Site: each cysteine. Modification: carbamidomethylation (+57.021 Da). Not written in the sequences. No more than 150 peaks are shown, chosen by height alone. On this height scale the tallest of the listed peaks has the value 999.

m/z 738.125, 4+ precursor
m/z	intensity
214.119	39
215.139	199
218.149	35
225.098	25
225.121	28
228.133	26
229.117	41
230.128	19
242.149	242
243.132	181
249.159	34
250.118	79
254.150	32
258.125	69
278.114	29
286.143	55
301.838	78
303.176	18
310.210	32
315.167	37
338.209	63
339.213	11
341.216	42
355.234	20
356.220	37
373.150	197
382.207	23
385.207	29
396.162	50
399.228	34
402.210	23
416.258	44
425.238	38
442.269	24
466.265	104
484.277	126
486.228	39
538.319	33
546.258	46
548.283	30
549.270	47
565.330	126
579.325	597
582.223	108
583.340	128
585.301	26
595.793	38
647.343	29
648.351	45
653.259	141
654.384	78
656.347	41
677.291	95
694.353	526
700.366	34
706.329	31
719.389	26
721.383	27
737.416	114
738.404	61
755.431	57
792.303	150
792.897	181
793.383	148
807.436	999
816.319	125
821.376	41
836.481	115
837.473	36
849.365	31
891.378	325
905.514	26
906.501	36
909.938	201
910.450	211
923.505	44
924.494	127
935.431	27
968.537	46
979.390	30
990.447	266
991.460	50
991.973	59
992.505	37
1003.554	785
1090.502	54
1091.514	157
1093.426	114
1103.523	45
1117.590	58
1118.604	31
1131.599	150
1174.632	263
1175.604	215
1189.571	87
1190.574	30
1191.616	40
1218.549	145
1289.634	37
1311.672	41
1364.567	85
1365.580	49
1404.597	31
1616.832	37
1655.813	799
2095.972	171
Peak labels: 303.176 y2+ +QR | 416.258 y3+ +L | 579.325 y4+ +Y | 694.353 y5+ +D | 807.436 y6+ +I | 906.501 y7+ +V | 1003.554 y8+ +P | 1117.590 y9+ +N | 1174.632 y10+ +G | 1311.672 y11+ +H | 656.347 y11++ | 792.897 y14++ +GES | 1655.813 y15+ +A | 909.938 y16++ +Y | 2095.972 y18+ +NY | 243.132 b2+ +EI | 356.220 b3+ +I | 484.277 b4+ +Q | 583.340 b5+ +V | 654.384 b6+ +A | 755.431 b7+ +T | 968.537 b9+ +VN | 1131.599 b10+ +Y | 399.228 y3-NH3+ | 647.343 y11-H2O++ | 225.121 b2-H2O+ | 338.209 b3-H2O+ | 466.265 b4-H2O+ | 565.330 b5-H2O+ | 836.481 b8-H2O+ | 837.473 b8-NH3+ | 215.139 a2+ | 214.119 int(VN) | 225.098 int(SH) | 228.133 int(QV) | 229.117 int(ID) | 242.149 int(IQ) | 250.118 int(NY-CO) | 278.114 int(NY) | 310.210 int(PVI) | 315.167 int(TVN) | 341.216 int(IQV) | 355.234 int(IIQ) | 396.162 int(SHGN) | 425.238 int(PVID) | 339.213 b3-H2O+ 13C
Best hit: EIIQVATVNYYAGESHGNPVIDYLQR
Est. probability: 0.99
Modified residues: none | Formula: C132H201N35O42 | Share of listed intensity explained: 61% | Protein: Fatty acid synthase subunit beta (SMACR_00840, A0A8S8ZKQ6) | Location: 1524-1549 | Protein's organism: Sordaria macrospora | Observed mass: 2948.471 Da | Order not fixed by the main ion series: E1-I2, G13-S15, Q25-R26

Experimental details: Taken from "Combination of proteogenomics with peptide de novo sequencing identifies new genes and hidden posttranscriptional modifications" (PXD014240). Organism of origin: Sordaria macrospora. Conditions of this sample: strain: R19027 (wild type); genotype: wild type; genome: PRJNA391581; material: mycelium; time: 7 days; medium: BMM liquid medium; method: trypsin digestion, pH 8. The digest was prepared with trypsin.